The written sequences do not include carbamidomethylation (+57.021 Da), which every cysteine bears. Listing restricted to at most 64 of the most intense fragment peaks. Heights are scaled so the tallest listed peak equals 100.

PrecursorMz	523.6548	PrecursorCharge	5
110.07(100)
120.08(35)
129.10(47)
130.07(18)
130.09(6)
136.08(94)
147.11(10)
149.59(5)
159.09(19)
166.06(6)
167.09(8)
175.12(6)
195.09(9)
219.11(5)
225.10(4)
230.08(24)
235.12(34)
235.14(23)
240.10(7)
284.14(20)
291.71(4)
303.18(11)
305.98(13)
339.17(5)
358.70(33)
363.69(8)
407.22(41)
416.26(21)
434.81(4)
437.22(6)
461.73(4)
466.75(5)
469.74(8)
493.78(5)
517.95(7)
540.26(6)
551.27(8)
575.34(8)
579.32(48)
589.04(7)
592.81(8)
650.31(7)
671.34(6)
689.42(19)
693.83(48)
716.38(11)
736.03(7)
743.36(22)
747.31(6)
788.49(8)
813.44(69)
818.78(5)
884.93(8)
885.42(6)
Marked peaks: imm. H (110.07), imm. F (120.08), imm. Y (136.08), imm. W (159.09), internal GH-CO (167.09), y1 (175.12), internal GH (195.09), internal HP (235.12), a2 (235.14), internal PW (284.14), y3 (303.18), y6 2+ (358.70), y7 2+ (407.22), y4 (416.26), y5 (579.32), y10 2+ (592.81), y11 2+ (650.31), y12 2+ (693.83), y6 (716.38), y13 2+ (743.36), y7 (813.44), y15 2+ (884.93)
Proposed peptides:
1. VYM(ox)GHGGKPWVSDFSHPHYLAGR - 0.99
Molecular formula: C120H168N34O31S
Precursor mass error: +1.6 ppm
Backbone bonds with an ion: 11 of 22
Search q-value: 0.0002
Precursor neutral mass: 2613.238 Da
Residues whose order the peaks leave open: V1-K8, P9-W10, F14-H16, A21-G22

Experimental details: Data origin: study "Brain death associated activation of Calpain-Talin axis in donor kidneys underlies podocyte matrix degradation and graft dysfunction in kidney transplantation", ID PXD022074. Source species: Homo sapiens. Sample conditions: run type: fraction series; material: kidney cortex biopsy, pooled; fraction: gel slice 13. Proteins were subjected to digestion with trypsin. MS instrument: Q Exactive HF.